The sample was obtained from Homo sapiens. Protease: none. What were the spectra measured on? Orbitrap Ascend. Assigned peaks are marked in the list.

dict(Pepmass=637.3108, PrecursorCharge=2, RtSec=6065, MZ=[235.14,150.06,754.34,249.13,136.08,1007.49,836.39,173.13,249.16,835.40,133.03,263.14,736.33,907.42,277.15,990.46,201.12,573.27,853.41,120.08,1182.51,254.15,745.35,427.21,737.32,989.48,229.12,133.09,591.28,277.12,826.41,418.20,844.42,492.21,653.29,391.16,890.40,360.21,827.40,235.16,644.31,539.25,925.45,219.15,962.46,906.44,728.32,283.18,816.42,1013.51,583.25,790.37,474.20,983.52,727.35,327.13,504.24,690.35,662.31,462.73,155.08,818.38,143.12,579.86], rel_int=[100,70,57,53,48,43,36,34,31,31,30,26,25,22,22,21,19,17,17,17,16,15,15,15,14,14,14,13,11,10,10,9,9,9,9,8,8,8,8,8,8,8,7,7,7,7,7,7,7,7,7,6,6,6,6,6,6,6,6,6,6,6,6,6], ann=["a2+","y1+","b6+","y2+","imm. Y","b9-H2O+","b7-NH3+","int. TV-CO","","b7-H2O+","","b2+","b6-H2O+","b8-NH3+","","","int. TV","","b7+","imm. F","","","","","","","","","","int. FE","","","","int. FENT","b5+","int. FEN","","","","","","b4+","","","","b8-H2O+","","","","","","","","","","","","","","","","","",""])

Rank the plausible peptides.
YVFENTVATVM - 99%

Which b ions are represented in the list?
b2, b4, b5, b6 and b7.